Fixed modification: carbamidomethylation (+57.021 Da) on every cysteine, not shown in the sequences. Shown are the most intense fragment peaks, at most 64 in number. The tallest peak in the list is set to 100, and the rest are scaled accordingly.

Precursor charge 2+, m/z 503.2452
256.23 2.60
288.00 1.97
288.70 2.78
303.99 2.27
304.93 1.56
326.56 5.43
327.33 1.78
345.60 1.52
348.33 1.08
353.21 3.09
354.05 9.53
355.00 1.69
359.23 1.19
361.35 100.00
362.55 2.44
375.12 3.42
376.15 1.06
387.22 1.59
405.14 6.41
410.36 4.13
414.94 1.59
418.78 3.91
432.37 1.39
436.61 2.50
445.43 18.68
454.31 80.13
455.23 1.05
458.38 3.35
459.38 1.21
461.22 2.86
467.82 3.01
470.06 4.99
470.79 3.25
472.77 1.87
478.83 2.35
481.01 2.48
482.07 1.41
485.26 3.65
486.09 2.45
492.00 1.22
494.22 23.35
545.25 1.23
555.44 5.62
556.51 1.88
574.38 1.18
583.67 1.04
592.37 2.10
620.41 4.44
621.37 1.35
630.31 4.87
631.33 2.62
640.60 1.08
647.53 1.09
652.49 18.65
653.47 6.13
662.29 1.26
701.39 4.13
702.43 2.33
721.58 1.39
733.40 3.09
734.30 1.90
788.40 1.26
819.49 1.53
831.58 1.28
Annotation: -
Putative peptide: unidentified
Observed mass: 1004.476 Da

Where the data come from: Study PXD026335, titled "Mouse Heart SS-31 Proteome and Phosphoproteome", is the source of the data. The sample under study is from Mus musculus. Digestion enzyme: trypsin. The technique used to fragment the peptides was CID. MS2 resolution: low (0.5 m/z tolerance).